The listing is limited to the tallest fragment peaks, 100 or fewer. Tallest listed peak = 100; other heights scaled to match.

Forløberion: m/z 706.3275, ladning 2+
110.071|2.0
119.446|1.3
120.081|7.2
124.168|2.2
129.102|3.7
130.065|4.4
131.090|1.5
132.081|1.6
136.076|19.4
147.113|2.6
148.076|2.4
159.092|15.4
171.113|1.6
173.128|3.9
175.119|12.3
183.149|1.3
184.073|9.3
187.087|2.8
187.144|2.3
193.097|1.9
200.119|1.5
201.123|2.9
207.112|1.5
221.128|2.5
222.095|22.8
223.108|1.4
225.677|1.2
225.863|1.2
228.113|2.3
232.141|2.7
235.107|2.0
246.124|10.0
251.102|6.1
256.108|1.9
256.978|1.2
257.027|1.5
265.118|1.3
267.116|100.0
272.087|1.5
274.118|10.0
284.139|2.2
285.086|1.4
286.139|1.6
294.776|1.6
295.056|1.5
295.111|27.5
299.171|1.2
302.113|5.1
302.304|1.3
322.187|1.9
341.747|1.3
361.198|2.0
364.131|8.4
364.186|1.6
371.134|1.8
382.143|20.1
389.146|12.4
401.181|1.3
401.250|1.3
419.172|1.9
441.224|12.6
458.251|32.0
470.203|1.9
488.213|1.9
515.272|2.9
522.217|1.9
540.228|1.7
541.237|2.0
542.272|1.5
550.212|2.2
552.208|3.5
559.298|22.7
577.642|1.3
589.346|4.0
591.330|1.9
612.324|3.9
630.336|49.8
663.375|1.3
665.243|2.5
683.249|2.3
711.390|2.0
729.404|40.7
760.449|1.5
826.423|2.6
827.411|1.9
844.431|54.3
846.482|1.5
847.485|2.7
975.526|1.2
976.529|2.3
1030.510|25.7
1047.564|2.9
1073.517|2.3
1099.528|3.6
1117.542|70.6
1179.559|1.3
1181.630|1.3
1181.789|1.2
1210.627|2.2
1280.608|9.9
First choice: MYSWDVATPWR
P(correct): 0.99
PTMs: none; Monoisotopic mass: 1410.6391 Da; Intensity explained: 80%; Backbone bonds with an ion: 10 of 10; Species: Phaffia rhodozyma; Neutral mass: 1410.640 Da; Order taken from the database: none
Fragment ions:
136.076,imm Y
159.092,imm W
171.113,internal VA
175.119,y1
223.108,internal YS-CO
246.124,internal SW-CO
251.102,internal YS
256.108,internal SW-H2O
267.116,a2
274.118,internal SW
284.139,internal PW
286.139,internal DVA
295.111,b2
302.113,internal WD
361.198,y2
364.131,b3-H2O
371.134,internal SWD-H2O
382.143,b3
389.146,internal SWD
401.181,internal WDV
441.224,y3-NH3
458.251,y3
488.213,internal SWDV
542.272,y4-NH3
550.212,b4-H2O
552.208,internal YSWD
559.298,y4
612.324,y5-H2O
630.336,y5
665.243,b5-H2O
683.249,b5
711.390,y6-H2O
729.404,y6
826.423,y7-H2O
827.411,y7-NH3
844.431,y7
1030.510,y8
1099.528,y9-H2O
1117.542,y9
1280.608,y10

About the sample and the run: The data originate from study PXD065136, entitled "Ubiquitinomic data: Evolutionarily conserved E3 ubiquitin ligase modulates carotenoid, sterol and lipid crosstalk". Sample: Phaffia rhodozyma. Sample conditions: strain: CBS 6938; material: cells; time: 12 h culture; extract: K-ε-GG ubiquitin remnant peptide enrichment. The protease used was trypsin. The spectra come from Q Exactive HF-X, and fragmentation was by HCD.